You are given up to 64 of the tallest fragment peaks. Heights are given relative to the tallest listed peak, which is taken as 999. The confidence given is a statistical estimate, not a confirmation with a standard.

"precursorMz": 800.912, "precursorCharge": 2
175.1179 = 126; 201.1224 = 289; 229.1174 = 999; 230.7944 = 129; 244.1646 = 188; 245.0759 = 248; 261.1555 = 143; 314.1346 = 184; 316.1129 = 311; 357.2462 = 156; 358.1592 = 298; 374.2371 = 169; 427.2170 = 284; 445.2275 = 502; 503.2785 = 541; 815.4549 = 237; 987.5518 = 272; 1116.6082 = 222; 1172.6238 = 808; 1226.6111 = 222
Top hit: LDEAGGATAAQIEINK (confident, 99%)
PTMs: none
Monoisotopic mass: 1599.8104 Da
Cleavages seen: 8 of 15
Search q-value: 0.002
Observed mass: 1599.809 Da
Residues the ladder does not order: L1-D2, G5-A7, T8-A9, A10-I12, N15-K16
Fragment matches:
ion	m/z
b2	229.12
y12	1172.62
y4	503.28
int. DEA	316.11
b3	358.16
a2	201.12
y9	987.55
int. DE	245.08
y7	815.45
y3	374.24
y2	261.16

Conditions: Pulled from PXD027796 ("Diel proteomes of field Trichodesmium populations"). Field populations of the nitrogen-fixing cyanobacterium Trichodesmium were sampled over a diel cycle in the subtropical Atlantic to follow day-night oscillations of the proteome. Colonies were collected in biological triplicate at several time points, and the study asks how photosynthesis and nitrogen fixation can occur together during the day. Sample conditions: organism: Trichodesmium; material: colonies of mixed morphology; setting: open ocean surface, subtropical Atlantic; extract: SDS protein extract, tryptic digest. Enzyme used for proteolysis: trypsin. The mass spectrometer was Q Exactive HF.